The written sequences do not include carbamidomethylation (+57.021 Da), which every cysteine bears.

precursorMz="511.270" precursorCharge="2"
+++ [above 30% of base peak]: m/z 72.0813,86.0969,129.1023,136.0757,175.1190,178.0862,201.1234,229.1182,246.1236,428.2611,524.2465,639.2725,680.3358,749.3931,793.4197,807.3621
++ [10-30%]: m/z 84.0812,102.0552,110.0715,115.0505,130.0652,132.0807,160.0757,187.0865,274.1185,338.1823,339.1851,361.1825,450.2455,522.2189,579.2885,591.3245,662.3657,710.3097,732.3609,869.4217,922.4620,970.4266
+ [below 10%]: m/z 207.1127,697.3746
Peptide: VELTEFQR - 0.99
Modifications: none
Elemental formula: C45H72N12O15
Cleavages seen: 6 of 7
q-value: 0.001
Precursor neutral mass: 1020.525 Da
Residues whose order the peaks leave open: F6-Q7
Marked peaks:
m/z 72.0813: immonium V
m/z 86.0969: immonium L/I
m/z 102.0552: immonium E
m/z 175.1190: y1
m/z 201.1234: a2
m/z 229.1182: b2
m/z 450.2455: y3
m/z 579.2885: y4
m/z 680.3358: y5
m/z 793.4197: y6
m/z 922.4620: y7

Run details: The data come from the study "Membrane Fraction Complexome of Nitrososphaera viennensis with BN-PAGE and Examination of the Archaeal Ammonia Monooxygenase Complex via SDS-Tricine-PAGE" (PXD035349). Organism of origin: Nitrososphaera viennensis EN76. Experimental condition: strain: EN76; material: membrane fraction; medium: freshwater medium with ammonium chloride and pyruvate; setting: continuous bioreactor culture; extract: n-dodecyl-beta-D-maltoside solubilised membrane proteins, gel bands. Proteolysis: trypsin. The instrument used was Q Exactive HF. The software merged each recognised isotope cluster into one peak at charge 1.